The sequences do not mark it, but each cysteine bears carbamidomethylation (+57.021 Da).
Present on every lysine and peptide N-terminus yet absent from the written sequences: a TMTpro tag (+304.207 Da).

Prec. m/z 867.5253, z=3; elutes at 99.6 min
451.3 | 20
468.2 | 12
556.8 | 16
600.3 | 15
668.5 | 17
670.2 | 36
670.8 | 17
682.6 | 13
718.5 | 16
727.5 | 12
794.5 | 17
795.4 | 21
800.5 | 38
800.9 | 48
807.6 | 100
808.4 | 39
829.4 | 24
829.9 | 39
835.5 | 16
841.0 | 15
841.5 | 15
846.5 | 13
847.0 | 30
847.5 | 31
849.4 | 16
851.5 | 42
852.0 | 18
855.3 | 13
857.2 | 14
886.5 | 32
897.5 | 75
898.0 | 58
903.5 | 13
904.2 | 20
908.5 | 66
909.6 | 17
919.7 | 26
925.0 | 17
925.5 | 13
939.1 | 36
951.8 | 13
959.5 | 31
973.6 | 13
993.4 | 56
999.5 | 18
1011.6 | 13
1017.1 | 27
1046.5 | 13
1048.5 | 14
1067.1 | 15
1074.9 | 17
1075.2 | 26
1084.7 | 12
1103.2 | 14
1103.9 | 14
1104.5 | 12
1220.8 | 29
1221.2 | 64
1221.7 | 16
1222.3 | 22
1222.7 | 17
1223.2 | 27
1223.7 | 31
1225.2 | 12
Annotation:
451.3: y1
807.6: y4
847.5: y9²⁺
903.5: y10²⁺
1017.1: y12²⁺
468.2: b1
682.6: b3
795.4: b4
908.5: b5
897.5: b10²⁺
1222.7: y5-NH3
808.4: y4+i
909.6: b5+i
Top candidate: YTIIIPENLKPQMK
Est. probability: 0.99
Calculated monoisotopic mass: 2599.5593 Da | Share of listed intensity explained: 28% | Bond coverage: 7 of 13 | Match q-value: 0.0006 | Source protein: Cytoplasmic aconitate hydratase (ACO1, P21399) | Residues: 835-848 | Protein's organism: Homo sapiens | Stretches of unproven order: P6-K10, P11-M13

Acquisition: The origin of the sample is Homo sapiens. OOPS (AGPC phase partition) interfaces and inputs solubilised in RapiGest, reduced, alkylated, trypsin digested, TMTpro labelled, high-pH reverse-phase fractionated; nano-LC C18 on Orbitrap Eclipse, DDA with TMT MS2/MS3. Conditions of this sample: material: cultured cells; mixed conditions: mesothelioma patient-derived cell lines 7T, 8T, 13T and healthy primary control cells. The digestion used trypsin. Fragmented by CID. The fragment scans are low resolution (about ±0.5 m/z).